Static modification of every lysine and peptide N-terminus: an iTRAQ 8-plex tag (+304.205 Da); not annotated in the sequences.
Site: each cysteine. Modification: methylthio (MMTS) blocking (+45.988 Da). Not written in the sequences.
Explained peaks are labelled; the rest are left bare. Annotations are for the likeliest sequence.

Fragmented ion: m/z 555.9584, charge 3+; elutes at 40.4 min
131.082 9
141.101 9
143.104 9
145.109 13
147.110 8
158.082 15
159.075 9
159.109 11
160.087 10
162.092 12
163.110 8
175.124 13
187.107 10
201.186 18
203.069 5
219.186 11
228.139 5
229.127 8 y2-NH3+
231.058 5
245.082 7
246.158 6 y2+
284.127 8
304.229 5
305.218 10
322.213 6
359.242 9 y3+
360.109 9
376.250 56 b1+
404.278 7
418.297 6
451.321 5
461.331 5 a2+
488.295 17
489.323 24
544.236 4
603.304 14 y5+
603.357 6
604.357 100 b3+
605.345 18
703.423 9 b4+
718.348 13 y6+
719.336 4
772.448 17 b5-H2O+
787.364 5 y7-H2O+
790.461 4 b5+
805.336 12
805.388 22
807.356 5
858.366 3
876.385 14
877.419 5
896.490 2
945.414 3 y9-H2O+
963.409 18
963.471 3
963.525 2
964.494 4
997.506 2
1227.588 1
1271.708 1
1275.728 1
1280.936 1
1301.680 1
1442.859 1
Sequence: ALDVSASDDEIAR (prob. 99%)
Precursor error: +0.6 ppm
Share of listed intensity explained: 37%
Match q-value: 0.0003
Protein: Acylamino-acid-releasing enzyme (APEH, P13798)
Protein positions: 181-193
Species: Homo sapiens
Observed mass: 1664.853 Da
Stretches of unproven order: L2-D3, A6-S7, D9-E10, A12-R13

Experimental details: Sample origin: Homo sapiens. Sample details: strain: Calu-3; material: cells. The proteins underwent trypsin digestion. Mass spectrometer: TripleTOF 5600.